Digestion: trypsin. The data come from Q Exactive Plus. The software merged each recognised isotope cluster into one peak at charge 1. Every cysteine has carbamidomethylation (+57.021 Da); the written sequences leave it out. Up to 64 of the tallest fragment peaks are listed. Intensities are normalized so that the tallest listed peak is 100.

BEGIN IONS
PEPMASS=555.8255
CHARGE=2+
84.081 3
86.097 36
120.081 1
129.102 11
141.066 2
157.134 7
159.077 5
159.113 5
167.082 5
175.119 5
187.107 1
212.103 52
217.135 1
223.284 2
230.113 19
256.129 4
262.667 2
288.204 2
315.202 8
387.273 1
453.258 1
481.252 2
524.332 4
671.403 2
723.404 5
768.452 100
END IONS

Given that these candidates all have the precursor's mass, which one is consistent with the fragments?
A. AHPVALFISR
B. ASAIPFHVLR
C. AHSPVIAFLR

ASAIPFHVLR, option B. The number of matched b and y ions is 1 for A, 8 for B and 2 for C.

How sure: 0.99
Interpreted peaks:
| m/z | ion |
|---|---|
| 86.097 | imm L/I |
| 120.081 | imm F |
| 141.066 | b2-H2O |
| 159.077 | b2 |
| 175.119 | y1 |
| 212.103 | b3-H2O |
| 230.113 | b3 |
| 288.204 | y2 |
| 387.273 | y3 |
| 524.332 | y4 |
| 671.403 | y5 |
| 768.452 | y6 |